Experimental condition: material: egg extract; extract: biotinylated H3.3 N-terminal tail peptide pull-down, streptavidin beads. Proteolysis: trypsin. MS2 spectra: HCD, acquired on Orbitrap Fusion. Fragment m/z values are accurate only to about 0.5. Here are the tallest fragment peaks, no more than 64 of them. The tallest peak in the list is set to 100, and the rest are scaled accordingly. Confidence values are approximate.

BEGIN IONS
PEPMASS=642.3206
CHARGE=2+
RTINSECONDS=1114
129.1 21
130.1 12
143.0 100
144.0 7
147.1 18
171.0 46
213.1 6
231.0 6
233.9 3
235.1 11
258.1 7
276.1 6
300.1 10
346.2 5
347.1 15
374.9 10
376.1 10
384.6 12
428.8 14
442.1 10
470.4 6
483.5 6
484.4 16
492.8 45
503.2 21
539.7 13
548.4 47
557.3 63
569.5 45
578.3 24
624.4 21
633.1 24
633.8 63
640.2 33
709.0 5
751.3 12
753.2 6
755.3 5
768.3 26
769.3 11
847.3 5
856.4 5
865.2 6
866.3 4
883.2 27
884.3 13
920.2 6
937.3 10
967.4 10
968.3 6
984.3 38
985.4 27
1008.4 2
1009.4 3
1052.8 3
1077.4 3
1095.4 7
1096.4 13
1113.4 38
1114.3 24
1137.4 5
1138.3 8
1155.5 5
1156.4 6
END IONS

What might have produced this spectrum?
GIETDQHRAEK
Reliability: 99%
Next best: none

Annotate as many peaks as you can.
143.0 is a2, 147.1 is y1, 171.0 is b2, 258.1 is y2-H2O, 276.1 is y2, 300.1 is b3, 347.1 is y3, 384.6 is y6++, 442.1 is y7++, 492.8 is y8++, 503.2 is y4, 557.3 is y9++, 569.5 is b10++, 633.1 is parent-H2O++, 640.2 is y5, 751.3 is y6-NH3, 753.2 is a7, 768.3 is y6, 769.3 is y6 isotope, 883.2 is y7, 884.3 is y7 isotope, 937.3 is b8, 967.4 is y8-NH3, 968.3 is y8-NH3 isotope, 984.3 is y8, 985.4 is y8 isotope, 1008.4 is b9, 1095.4 is y9-H2O, 1096.4 is y9-NH3, 1113.4 is y9, 1114.3 is y9 isotope, 1137.4 is b10

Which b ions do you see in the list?
b2, b3, b8, b9 and b10.